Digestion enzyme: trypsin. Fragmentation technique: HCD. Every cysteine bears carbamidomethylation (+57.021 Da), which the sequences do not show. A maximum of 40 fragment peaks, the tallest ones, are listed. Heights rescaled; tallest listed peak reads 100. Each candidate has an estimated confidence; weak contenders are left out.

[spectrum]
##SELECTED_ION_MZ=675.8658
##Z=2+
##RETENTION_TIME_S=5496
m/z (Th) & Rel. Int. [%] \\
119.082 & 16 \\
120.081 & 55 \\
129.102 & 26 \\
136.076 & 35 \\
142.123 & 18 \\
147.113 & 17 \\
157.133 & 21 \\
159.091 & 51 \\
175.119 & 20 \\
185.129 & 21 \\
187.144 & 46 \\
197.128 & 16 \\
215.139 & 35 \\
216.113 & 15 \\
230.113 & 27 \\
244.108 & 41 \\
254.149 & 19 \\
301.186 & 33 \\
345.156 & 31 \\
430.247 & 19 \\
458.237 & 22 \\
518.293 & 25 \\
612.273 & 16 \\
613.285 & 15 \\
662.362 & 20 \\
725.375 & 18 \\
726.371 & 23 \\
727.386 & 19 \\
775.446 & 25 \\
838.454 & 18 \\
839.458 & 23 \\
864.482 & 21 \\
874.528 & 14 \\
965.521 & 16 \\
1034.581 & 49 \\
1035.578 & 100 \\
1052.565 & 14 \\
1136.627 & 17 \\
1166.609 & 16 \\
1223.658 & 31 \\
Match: QSTPVLLNHGER (confidence 0.65)
Precursor neutral mass: 1349.717 Da
Ions assigned: y9 1034.581, y1 175.119, y7 838.454, y6 725.375, y5 612.273